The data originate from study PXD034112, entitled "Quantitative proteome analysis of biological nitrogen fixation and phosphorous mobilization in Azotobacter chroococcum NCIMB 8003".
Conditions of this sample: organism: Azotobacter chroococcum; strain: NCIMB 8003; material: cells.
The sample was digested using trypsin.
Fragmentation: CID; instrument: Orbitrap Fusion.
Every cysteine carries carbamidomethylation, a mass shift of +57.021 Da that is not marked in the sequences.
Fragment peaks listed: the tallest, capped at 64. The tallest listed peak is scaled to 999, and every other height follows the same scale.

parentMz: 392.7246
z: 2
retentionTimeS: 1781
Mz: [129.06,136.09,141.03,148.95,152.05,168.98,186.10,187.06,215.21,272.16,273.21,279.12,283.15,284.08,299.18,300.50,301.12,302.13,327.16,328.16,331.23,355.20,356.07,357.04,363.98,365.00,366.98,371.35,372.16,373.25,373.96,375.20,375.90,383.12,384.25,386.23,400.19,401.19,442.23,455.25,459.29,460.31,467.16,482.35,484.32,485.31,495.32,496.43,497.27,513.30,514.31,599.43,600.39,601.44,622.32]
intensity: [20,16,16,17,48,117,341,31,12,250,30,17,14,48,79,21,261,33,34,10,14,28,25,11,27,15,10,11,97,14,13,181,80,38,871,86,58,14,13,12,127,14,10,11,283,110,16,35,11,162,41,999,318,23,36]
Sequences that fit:
1. GQDVLPR [98%]
Molecular formula: C33H57N11O11
Precursor mass error: +13.7 ppm
Bonds covered: 3 of 6
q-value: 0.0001
What each peak is:
| m/z | ion |
|---|---|
| 272.16 | y(2)+ |
| 484.32 | y(4)+ |
| 301.12 | b(3)+ |
| 400.19 | b(4)+ |
| 355.20 | y(6)-H2O++ |
| 284.08 | b(3)-NH3+ |
| 302.13 | b(3)+ 13C |